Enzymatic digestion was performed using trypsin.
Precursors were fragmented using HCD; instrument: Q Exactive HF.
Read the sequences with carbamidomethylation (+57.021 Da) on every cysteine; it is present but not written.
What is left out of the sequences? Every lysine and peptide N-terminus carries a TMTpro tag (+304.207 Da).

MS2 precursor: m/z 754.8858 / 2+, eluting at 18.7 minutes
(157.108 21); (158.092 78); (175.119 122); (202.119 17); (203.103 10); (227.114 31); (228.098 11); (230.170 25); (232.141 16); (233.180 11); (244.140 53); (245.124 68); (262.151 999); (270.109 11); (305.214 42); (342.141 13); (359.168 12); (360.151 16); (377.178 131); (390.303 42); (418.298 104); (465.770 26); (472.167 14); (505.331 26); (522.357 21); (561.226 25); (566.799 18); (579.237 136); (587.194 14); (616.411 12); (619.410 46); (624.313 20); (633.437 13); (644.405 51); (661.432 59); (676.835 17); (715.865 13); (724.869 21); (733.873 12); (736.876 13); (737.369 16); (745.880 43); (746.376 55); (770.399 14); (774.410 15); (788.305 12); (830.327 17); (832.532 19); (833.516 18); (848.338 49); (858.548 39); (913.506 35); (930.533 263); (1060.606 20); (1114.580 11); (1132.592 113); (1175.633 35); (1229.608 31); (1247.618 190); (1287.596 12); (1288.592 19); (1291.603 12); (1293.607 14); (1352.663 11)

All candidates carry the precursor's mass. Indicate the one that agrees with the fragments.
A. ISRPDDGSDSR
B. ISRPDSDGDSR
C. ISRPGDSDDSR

The answer is ISRPGDSDDSR, option C. Matched b and y ion counts: 11 for A, 11 for B and 14 for C.

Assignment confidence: 0.99
Peak assignments: y1-H2O 157.11 | y1-NH3 158.09 | y1 175.12 | y2-H2O 244.14 | y2-NH3 245.12 | y2 262.15 | int PGD 270.11 | cleaved tag 305.21 | y3-H2O 359.17 | y3-NH3 360.15 | y3 377.18 | a1 390.30 | b1 418.30 | b6^2 465.77 | int PGDSD 472.17 | b2 505.33 | y5-H2O 561.23 | b8^2 566.80 | y5 579.24 | int PGDSDD 587.19 | b9^2 624.31 | a3 633.44 | b3-NH3 644.41 | b3 661.43 | precursor-H2O^2 745.88 | precursor-NH3^2 746.38 | y8-H2O 830.33 | y8 848.34 | b6-NH3 913.51 | b6 930.53 | b8-H2O 1114.58 | b8 1132.59 | b9-H2O 1229.61 | b9 1247.62